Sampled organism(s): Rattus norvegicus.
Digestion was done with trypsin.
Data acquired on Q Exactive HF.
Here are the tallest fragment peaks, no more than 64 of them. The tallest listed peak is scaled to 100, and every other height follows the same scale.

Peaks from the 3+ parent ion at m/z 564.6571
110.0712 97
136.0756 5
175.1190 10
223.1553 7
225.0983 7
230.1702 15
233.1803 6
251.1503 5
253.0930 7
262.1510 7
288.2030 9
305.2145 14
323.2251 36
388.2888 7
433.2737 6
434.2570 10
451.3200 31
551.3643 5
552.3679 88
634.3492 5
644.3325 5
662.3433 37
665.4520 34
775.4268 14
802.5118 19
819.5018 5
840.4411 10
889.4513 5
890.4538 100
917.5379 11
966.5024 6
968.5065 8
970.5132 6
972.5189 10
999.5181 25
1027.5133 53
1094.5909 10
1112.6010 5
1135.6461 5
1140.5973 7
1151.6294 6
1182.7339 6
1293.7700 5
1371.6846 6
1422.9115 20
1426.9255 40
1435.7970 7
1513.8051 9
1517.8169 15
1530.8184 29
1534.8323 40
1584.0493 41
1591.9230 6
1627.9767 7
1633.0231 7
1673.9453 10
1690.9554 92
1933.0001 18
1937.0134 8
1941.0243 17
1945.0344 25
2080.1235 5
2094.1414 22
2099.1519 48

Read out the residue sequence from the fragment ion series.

Neutral mass 1690.949 Da (precursor m/z 564.6571, 3+).

y series, read from the C-terminus, starting from water plus a proton (19.018):
y1 451.3200: +432.3022 = K(+304.21)
y2 552.3679: +101.0479 = T
y3 665.4520: +113.0841 = L/I
y4 802.5118: +137.0598 = H
y5 917.5379: +115.0261 = D
Going from the last y ion to the whole peptide (MH+): 774.42 = a gap, not read here

b series read N-terminus first; origin at a proton (1.007):
b1 434.2570: +433.2497 = E with the terminal +304.21
b3 662.3433: +228.0863 = a mass that would fit M + P, or N + N
b4 775.4268: +113.0835 = L/I
b5 890.4538: +115.0270 = D
b6 1027.5133: +137.0595 = H
b7 1140.5973: +113.0840 = L/I
Difference between MH+ less water and the last b ion: 533.35 = a mass that would fit K(+304.21) + T

From these steps alone: [+304.2071]-E[gap 228.0863]LDHLTK[+304.2071]. Any L could be I.

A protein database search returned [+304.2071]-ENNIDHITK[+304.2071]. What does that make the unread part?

The gap of 228.0863 is NN, calculated 228.086.
The peptide's calculated mass is 1690.950 Da.

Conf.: very strong, 99%
Peak labels: imm. H = 110.0712 | int HI-CO = 223.1553 | int DH-CO = 225.0983 | int HI = 251.1503 | int DH = 253.0930 | cleaved tag = 305.2145 | b1+ = 434.2570 | y1+ = 451.3200 | y2+ = 552.3679 | a3+ = 634.3492 | b3-H2O+ = 644.3325 | b3+ = 662.3433 | y3+ = 665.4520 | b4+ = 775.4268 | y4+ = 802.5118 | b5+ = 890.4538 | y5+ = 917.5379 | a6+ = 999.5181 | b6+ = 1027.5133 | a7+ = 1112.6010 | b7+ = 1140.5973